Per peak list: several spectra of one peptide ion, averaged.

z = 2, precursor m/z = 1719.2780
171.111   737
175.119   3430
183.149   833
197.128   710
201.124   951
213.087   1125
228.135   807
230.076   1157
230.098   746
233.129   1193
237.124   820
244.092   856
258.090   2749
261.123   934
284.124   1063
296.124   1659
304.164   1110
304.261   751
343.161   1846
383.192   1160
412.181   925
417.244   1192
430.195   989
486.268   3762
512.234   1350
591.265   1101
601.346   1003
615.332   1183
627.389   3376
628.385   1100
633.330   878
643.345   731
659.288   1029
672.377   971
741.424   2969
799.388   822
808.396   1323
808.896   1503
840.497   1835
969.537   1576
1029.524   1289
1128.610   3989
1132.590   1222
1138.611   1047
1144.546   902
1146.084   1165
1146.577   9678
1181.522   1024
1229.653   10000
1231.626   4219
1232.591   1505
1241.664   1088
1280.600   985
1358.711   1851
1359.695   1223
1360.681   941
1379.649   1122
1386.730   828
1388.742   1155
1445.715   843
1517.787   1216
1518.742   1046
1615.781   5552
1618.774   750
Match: NDLSYAGNFLNM(+15.99)MFSTPC(+57.02)EPYEVNPILER
Assignment confidence: 50%
Other possibilities: NDLSYAGNFLNMM(+15.99)FSTPC(+57.02)EPYEVNPILER 45%
Protein match: Citrate synthase (gltA, P0ABH7) | Protein's organism: Escherichia coli
Assignments, assuming the first: 175.119 y1, 230.076 b2, 304.164 y2, 343.161 b3, 412.181 b4-18, 417.244 y3, 430.195 b4, 627.389 y5, 628.385 y5 iso1, 741.424 y6, 840.497 y7, 969.537 y8, 1132.590 y9, 1229.653 y10, 1358.711 y11, 1359.695 y11 iso1, 1360.681 y11 iso2, 1518.742 y12, 1615.781 y13

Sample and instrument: organism=Escherichia coli. The fragments were produced by HCD.